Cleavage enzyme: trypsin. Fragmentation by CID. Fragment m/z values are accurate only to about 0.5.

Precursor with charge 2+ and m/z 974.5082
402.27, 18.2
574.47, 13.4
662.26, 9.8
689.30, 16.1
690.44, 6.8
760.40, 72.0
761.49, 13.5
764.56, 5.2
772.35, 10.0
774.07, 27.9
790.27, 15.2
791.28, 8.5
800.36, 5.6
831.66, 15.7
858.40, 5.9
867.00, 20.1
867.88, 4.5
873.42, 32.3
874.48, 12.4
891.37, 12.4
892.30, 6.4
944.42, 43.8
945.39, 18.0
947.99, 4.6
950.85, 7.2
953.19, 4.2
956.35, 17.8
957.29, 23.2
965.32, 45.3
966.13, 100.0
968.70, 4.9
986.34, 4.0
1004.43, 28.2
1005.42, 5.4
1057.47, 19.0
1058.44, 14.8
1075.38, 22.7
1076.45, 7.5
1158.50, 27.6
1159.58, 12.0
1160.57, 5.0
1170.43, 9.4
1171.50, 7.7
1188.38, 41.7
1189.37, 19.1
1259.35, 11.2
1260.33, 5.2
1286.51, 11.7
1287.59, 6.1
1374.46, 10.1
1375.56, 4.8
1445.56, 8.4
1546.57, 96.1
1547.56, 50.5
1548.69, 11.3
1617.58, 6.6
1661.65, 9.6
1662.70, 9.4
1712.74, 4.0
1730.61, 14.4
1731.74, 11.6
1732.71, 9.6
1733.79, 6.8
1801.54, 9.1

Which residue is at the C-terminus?
Lysine, K.

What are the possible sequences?
SQADPYQTLAIADATAIAK
Assignment confidence: confident, 99%

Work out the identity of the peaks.
m/z 402.27: y4
m/z 574.47: y6
m/z 662.26: b6
m/z 689.30: y7
m/z 690.44: y7 13C
m/z 760.40: y8
m/z 761.49: y8 13C
m/z 772.35: b7-H2O
m/z 774.07: y15^2
m/z 790.27: b7
m/z 791.28: b7 13C
m/z 831.66: y16^2
m/z 867.00: y17^2
m/z 873.42: y9
m/z 874.48: y9 13C
m/z 891.37: b8
m/z 892.30: b8 13C
m/z 944.42: y10
m/z 945.39: y10 13C
m/z 965.32: parent-H2O^2
m/z 986.34: b9-H2O
m/z 1004.43: b9
m/z 1005.42: b9 13C
m/z 1057.47: y11
m/z 1075.38: b10
m/z 1076.45: b10 13C
m/z 1158.50: y12
m/z 1159.58: y12 13C
m/z 1170.43: b11-H2O
m/z 1188.38: b11
m/z 1189.37: b11 13C
m/z 1259.35: b12
m/z 1260.33: b12 13C
m/z 1286.51: y13
m/z 1287.59: y13 13C
m/z 1374.46: b13
m/z 1375.56: b13 13C
m/z 1445.56: b14
m/z 1546.57: y15 or b15
m/z 1617.58: b16
m/z 1661.65: y16
m/z 1662.70: y16 13C
m/z 1712.74: b17-H2O
m/z 1730.61: b17
m/z 1731.74: b17 13C
m/z 1801.54: b18

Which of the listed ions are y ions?
y4, y6, y7, y8, y9, y10, y11, y12, y13, y15, y16 and y17.

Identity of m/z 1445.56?
Identity of m/z 1445.56: b14 - the first 14 residues (SQADPYQTLAIADA), charge 1+.

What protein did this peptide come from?
N-acetylmuramoyl-L-alanine amidase (SAMN02745229_02249, A0A1M5ZFY1, Butyrivibrio fibrisolvens), residues 208 to 226.